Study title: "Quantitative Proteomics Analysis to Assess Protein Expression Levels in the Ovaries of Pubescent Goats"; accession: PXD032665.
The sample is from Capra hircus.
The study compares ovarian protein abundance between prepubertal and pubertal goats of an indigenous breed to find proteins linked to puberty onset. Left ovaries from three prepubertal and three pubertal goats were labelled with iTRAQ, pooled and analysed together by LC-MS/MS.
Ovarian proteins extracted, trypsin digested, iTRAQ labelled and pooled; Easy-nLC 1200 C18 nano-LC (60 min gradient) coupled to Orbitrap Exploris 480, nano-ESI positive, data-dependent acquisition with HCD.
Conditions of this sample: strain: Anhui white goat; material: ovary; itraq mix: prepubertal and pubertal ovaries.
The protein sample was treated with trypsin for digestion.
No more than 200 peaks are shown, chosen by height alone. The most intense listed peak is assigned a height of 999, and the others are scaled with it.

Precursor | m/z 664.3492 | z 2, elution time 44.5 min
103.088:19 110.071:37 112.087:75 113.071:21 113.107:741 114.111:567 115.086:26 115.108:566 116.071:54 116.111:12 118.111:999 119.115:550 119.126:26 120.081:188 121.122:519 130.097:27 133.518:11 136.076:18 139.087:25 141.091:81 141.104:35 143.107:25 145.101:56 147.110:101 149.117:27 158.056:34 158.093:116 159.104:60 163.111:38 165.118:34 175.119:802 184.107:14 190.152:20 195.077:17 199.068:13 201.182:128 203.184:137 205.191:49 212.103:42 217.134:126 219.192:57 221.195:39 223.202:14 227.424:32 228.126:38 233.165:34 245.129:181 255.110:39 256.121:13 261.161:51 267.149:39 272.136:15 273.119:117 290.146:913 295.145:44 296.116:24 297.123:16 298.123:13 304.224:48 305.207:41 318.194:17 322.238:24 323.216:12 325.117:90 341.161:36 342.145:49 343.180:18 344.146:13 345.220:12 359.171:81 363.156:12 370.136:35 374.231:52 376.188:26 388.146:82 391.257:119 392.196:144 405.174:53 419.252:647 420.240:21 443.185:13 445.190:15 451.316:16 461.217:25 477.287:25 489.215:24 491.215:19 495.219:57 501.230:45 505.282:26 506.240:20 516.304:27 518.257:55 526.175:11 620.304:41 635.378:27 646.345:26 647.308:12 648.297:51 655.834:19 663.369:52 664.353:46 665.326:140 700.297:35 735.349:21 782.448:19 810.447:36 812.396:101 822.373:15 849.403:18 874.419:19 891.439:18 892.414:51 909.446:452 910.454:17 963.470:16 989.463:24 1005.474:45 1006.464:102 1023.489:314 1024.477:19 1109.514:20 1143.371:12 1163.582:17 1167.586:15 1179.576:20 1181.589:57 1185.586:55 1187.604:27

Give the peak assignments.
175.119: y1
290.146: y2
405.174: y3
518.257: y4
812.396: y6
909.446: y7
419.252: b1
516.304: b2
810.447: b4
158.093: y1-NH3
272.136: y2-H2O
273.119: y2-NH3
388.146: y3-NH3
501.230: y4-NH3
647.308: y5-H2O
648.297: y5-NH3
891.439: y7-H2O
892.414: y7-NH3
646.345: b3-NH3
391.257: a1
635.378: a3
782.448: a4
655.834: precursor-NH3++
664.353: precursor++
217.134: int PF-CO
233.165: int FL-CO
245.129: int PF
261.161: int FL
267.149: int FF-CO
295.145: int FF
344.146: int LDD
376.188: int FLD
392.196: int PFF
491.215: int FLDD
505.282: int PFFL
112.087: R-NH3 immonium
113.107: reporter ion
114.111: reporter ion
115.108: reporter ion
116.111: reporter ion
118.111: reporter ion
119.115: reporter ion
121.122: reporter ion
910.454: y7 M+1

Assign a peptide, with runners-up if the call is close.
(+304.21)-NPFFLDDR (0.98)

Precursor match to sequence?
Error in ppm: -2.8 (calculated m/z 664.3510).

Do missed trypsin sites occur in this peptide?
No missed cleavages.